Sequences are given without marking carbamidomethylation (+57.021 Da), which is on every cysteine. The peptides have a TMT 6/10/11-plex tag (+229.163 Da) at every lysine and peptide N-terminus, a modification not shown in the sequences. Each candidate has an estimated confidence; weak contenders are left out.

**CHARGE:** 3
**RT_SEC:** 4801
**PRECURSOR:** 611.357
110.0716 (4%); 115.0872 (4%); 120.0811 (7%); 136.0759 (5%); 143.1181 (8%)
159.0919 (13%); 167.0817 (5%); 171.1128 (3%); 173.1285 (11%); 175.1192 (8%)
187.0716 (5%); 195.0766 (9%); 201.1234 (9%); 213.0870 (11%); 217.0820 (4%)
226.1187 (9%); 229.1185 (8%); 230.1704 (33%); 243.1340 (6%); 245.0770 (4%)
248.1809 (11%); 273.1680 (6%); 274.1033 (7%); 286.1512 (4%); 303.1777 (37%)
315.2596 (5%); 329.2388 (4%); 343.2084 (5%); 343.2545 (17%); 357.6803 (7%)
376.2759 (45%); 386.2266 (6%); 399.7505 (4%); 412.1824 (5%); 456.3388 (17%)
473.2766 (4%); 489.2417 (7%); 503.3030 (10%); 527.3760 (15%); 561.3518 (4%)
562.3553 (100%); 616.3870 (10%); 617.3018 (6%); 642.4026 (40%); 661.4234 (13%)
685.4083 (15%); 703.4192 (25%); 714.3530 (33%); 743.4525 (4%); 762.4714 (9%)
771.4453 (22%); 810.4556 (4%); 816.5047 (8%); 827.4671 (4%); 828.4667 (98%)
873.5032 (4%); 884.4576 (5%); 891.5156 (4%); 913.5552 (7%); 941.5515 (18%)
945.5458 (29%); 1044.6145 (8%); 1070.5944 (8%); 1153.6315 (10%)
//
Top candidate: LIADEGIETVWK
Chance of being right: 0.99
Other possibilities: none
Mods: only the fixed ones
Elemental formula: C79[13C]8H140N16[15N]2O24
Share of listed intensity explained: 62%
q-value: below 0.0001
Observed mass: 1831.049 Da
Fragment ions: 376.2759 is y1+; 562.3553 is y2+; 661.4234 is y3+; 762.4714 is y4+; 891.5156 is y5+; 343.2545 is b1+; 456.3388 is b2+; 527.3760 is b3+; 642.4026 is b4+; 771.4453 is b5+; 828.4667 is b6+; 941.5515 is b7+; 1070.5944 is b8+; 273.1680 is y2-NH3++; 873.5032 is y5-H2O+; 810.4556 is b6-H2O+; 1153.6315 is b9-H2O+; 315.2596 is a1+; 743.4525 is a5+; 913.5552 is a7+; 143.1181 is int. GI-CO; 171.1128 is int. GI; 173.1285 is int. TV-CO; 187.0716 is int. AD; 201.1234 is int. TV; 217.0820 is int. DE-CO; 243.1340 is int. IE; 245.0770 is int. DE; 159.0919 is W immonium; 230.1704 is intact tag
Apparently also in the isolation window: VSSLSLEVVEASEGLPQADQR, 4+, precursor 611.58. Ions: 175.1192 is y1+; 303.1777 is y2+; 489.2417 is y4+; 503.3030 is b3+; 616.3870 is b4+; 617.3018 is y5+; 703.4192 is b5+; 714.3530 is y6+; 816.5047 is b6+; 884.4576 is y8+; 945.5458 is b7+; 1044.6145 is b8+

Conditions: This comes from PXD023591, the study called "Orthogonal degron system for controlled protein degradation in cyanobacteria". Source organism: Synechococcus elongatus PCC 7942 = FACHB-805. The study installs and optimizes an orthogonal degron system for inducible, controlled protein degradation in the cyanobacterium Synechococcus elongatus PCC 7942. Proteome-wide effects were assessed by TMT-labelled quantitative proteomics comparing uninduced cultures with cultures induced for 2 h and 4 h, three replicates each, all multiplexed in one run. Conditions of this sample: strain: PCC 7942; method: TMT labelling, nanoLC-MS/MS Q Exactive HF-X, HCD DDA; mixed conditions: uninduced, 2 h induced, 4 h induced degron system (3 replicates each). Proteolytic enzyme: trypsin.